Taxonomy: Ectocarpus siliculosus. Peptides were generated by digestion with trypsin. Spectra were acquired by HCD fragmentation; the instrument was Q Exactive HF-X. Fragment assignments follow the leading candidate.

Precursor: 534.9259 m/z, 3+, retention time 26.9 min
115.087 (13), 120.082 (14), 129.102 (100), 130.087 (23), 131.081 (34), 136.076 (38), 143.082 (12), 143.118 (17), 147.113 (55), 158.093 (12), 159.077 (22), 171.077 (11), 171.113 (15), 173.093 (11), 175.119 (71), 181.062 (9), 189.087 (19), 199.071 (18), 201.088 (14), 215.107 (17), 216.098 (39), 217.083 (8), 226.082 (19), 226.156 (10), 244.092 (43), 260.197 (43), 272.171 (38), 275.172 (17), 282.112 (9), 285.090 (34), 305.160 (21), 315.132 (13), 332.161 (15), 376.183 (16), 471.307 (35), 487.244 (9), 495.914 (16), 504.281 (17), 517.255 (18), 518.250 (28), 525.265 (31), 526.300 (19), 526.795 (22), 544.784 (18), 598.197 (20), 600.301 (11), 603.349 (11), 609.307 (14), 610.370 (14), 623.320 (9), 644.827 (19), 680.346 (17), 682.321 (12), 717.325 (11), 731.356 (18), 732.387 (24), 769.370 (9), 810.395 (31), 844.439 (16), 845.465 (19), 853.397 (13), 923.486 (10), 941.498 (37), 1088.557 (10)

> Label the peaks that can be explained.
147.113 y1 | 376.183 y3 | 504.281 y4 | 603.349 y5 | 732.387 y6 | 845.465 y7 | 1088.557 y9 | 544.784 y9++ | 609.307 y10++ | 644.827 y11++ | 680.346 y12++ | 244.092 b2 | 315.132 b3 | 129.102 y1-H2O | 130.087 y1-NH3 | 487.244 y4-NH3 | 600.301 y10-H2O++ | 226.082 b2-H2O | 216.098 a2

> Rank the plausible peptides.
NEAAENELEVKNDK - 0.99

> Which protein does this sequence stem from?
UDP-sulfoquinovose synthase, plastid (Esi_0076_0039, D8LSQ1), residues 417 to 430.